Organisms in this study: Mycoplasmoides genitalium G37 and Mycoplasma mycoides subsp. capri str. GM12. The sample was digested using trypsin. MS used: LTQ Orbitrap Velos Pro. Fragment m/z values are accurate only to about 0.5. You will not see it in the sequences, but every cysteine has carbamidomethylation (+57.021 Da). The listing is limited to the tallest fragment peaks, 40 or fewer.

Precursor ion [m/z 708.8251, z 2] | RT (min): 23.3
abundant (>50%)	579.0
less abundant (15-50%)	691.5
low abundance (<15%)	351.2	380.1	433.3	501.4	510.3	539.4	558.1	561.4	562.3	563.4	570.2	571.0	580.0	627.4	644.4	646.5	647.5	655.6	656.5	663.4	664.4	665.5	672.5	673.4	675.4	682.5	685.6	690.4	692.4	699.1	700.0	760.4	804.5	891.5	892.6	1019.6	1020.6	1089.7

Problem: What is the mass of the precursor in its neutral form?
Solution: Result 1415.636 Da; calc: (m/z − 1.00728) × 2.

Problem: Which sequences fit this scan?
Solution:
1. YPHQMSGGQQQR [near certain, 99%]

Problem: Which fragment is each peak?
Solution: 579.0 [y_10++] | 558.1 [b_10++] | 673.4 [y_6] | 891.5 [y_8] | 1019.6 [y_9] | 892.6 [y_8 13C] | 760.4 [y_7] | 627.4 [y_11++] | 1020.6 [y_9 13C]